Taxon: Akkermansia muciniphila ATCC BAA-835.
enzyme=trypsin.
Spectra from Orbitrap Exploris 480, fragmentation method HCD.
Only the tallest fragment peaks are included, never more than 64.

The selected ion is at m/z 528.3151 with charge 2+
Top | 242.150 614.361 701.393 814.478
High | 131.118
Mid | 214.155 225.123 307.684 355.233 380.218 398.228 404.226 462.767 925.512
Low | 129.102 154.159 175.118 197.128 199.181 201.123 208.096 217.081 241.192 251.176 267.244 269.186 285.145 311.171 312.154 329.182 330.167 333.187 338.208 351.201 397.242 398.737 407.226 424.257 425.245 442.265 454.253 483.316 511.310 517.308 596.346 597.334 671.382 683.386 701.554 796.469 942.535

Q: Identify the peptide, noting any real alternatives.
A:
  LQLSPIAGTR [99%]

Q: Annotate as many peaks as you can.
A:
175.12,y1
333.19,y3
404.23,y4
517.31,y5
614.36,y6
307.68,y6++
701.39,y7
351.20,y7++
814.48,y8
942.54,y9
242.15,b2
355.23,b3
442.27,b4
596.35,y6-H2O
597.33,y6-NH3
683.39,y7-H2O
796.47,y8-H2O
398.74,y8-H2O++
925.51,y9-NH3
462.77,y9-H2O++
225.12,b2-NH3
338.21,b3-NH3
424.26,b4-H2O
214.16,a2
201.12,int LS
311.17,int QLS-H2O
329.18,int QLS

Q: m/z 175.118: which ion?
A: It is y1 at m/z 175.118: the last residue (R), charge 1+.

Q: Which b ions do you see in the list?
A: b2, b3 and b4.